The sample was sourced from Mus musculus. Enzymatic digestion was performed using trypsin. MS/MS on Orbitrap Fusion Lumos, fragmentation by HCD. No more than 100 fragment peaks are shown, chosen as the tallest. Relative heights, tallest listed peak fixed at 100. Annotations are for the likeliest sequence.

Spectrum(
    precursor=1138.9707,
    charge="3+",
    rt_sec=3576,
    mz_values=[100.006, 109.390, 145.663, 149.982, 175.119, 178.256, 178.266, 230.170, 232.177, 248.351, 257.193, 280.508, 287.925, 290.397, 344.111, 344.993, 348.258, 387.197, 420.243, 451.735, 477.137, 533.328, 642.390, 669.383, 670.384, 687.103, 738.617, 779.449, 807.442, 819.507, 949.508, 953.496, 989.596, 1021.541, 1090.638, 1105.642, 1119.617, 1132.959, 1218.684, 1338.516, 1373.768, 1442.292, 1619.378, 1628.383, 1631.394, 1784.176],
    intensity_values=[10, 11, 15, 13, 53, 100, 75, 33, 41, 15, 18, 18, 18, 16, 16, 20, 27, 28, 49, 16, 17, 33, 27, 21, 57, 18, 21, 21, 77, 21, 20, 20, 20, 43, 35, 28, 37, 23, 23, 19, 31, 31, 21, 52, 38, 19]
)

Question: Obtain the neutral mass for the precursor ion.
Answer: Computed: 3413.890 Da. Method: (m/z − 1.00728) × 3.

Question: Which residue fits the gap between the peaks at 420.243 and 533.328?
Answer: Measured gap 113.085 versus residue mass 113.084: a match to leucine or isoleucine (L/I).

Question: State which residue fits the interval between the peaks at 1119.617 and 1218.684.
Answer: Gap of 99.067 observed, consistent with residue mass 99.068 for valine (V).

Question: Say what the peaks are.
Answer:
y1 175.119
y3 387.197
b1 420.243
b2 533.328
a3 642.390
b3 670.384
a4 779.449
b4 807.442
y4 819.507
b11++ 949.508
b6 1021.541
y13++ 1090.638
y6 1119.617
p-H2O+++ 1132.959
y7 1218.684

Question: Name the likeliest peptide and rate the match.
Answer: (+304.21)-DLHHVDVDK(+304.21)TEVSLVWNK(+304.21)PDR
Confidence in the match: confident, 99%
Could also be: nothing close

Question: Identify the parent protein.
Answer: Titin (Ttn, A2ASS6), residues 19204 to 19224.

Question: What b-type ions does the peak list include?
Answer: b1, b2, b3, b4, b6 and b11.

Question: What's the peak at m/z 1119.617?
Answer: m/z 1119.617 = y6; the last 6 residues (WNKPDR), charge 1+.

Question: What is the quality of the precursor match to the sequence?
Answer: Theory gives m/z 1138.9699; the error is then +0.7 ppm.